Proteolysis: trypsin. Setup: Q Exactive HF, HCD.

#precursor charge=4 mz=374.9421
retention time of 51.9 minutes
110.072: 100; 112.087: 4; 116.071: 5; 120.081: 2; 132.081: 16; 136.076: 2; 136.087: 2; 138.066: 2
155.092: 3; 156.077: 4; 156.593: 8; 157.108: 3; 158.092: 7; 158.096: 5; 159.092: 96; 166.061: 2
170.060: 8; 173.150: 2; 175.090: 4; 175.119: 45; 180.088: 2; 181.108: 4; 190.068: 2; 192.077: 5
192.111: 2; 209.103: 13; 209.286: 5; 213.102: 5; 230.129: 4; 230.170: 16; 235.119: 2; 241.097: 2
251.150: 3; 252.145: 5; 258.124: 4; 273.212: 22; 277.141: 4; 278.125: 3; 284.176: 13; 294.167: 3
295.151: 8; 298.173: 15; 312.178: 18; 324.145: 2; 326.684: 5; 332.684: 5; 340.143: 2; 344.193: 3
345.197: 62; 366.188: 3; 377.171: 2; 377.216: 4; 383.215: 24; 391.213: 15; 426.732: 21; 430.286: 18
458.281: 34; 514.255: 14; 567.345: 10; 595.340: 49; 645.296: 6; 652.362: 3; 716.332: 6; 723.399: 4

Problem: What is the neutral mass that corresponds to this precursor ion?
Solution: 1495.739 Da, where the mass equals 4 times (m/z − 1.00728).

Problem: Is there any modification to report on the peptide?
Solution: Yes. The peptide carries the following: a TMT 6/10/11-plex tag on the N-terminus.

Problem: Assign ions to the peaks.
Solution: 175.119 y1 +R, 312.178 y2 +H, 156.593 y2²⁺, 383.215 y3 +A, 192.111 y3²⁺, 514.255 y4 +M, 645.296 y5 +M, 716.332 y6 +A, 345.197 b1 +[TMT6plex]-D, 458.281 b2 +L, 595.340 b3 +H, 298.173 b3²⁺, 391.213 b4²⁺ +W, 426.732 b5²⁺ +A, 157.108 y1-H2O, 158.092 y1-NH3, 294.167 y2-H2O, 295.151 y2-NH3, 366.188 y3-NH3, 430.286 a2, 567.345 a3, 181.108 int(AH-CO), 209.103 int(AH), 230.129 int(WA-CO), 251.150 int(LH), 258.124 int(WA), 324.145 int(HW), 340.143 int(MAH), 110.072 H immonium, 112.087 R-NH3 immonium, 159.092 W immonium, 230.170 tag ion

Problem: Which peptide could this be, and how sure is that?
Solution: [TMT6plex]-DLHWAMMAHR
Estimated probability: 0.99

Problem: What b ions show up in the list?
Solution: b1, b2, b3, b4 and b5.

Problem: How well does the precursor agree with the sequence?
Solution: m/z calculated: 374.9418. Resulting error: +0.9 ppm.